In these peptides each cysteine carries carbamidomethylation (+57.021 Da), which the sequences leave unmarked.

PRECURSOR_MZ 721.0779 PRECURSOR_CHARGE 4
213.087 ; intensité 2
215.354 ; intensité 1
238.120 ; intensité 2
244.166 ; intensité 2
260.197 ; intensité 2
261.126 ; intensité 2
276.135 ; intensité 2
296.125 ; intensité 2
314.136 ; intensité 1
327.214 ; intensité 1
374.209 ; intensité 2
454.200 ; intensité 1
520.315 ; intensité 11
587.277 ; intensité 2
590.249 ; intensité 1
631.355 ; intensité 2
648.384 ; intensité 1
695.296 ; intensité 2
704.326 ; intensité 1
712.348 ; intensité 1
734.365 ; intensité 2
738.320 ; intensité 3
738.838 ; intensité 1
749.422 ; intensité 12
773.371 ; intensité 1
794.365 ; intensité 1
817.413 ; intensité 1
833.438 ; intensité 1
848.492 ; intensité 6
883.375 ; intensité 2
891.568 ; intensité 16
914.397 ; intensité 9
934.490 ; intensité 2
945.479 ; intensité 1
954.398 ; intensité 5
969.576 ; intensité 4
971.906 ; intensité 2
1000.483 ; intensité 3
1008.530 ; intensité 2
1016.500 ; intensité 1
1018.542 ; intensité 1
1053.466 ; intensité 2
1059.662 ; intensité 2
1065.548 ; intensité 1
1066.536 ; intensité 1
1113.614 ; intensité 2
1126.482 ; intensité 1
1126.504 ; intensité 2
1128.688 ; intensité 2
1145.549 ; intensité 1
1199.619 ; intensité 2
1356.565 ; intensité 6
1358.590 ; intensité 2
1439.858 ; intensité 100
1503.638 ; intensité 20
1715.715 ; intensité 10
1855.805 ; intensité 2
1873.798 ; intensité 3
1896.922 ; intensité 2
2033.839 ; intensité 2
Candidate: YCRPEAHPDTEFPDTGCVTQPYLK (confidence 99%)
Modifications: only the fixed ones | Molecular formula: C126H185N33O41S2 | Calculated mass: 2880.2847 Da | Matched intensity: 34% | Bonds covered: 12 of 23 | Protein match: Signal transducer and activator of transcription (stat3, A0A8M2BB24) | Observed mass: 2880.282 Da | Residues the ladder does not order: Y1-H7, P8-D9, T10-E11, P13-D14, P21-Y22, L23-K24
Fragment ions:
mz,ion
260.197,y2
296.125,internal-PDT-18
314.136,internal-PDT
374.209,internal-PYL
520.315,y4
590.249,internal-PDTEF
631.355,y5-17
648.384,y5
749.422,y6
848.492,y7
914.397,b7
1008.530,y8
1065.548,y9
1126.482,b9
1356.565,b11
1503.638,b12
1715.715,b14
1855.805,b16-18
1873.798,b16
2033.839,b17

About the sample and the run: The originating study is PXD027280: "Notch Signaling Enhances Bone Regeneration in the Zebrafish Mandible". The sample was taken from Danio rerio. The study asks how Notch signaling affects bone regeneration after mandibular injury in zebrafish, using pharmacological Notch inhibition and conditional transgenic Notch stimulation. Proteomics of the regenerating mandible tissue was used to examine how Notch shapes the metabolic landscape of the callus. Conditions of this sample: material: regenerating mandible tissue. Protein digestion was performed with trypsin. MS instrument: Q Exactive HF. Where isotope peaks gave a fragment's charge, it was converted to its singly charged m/z.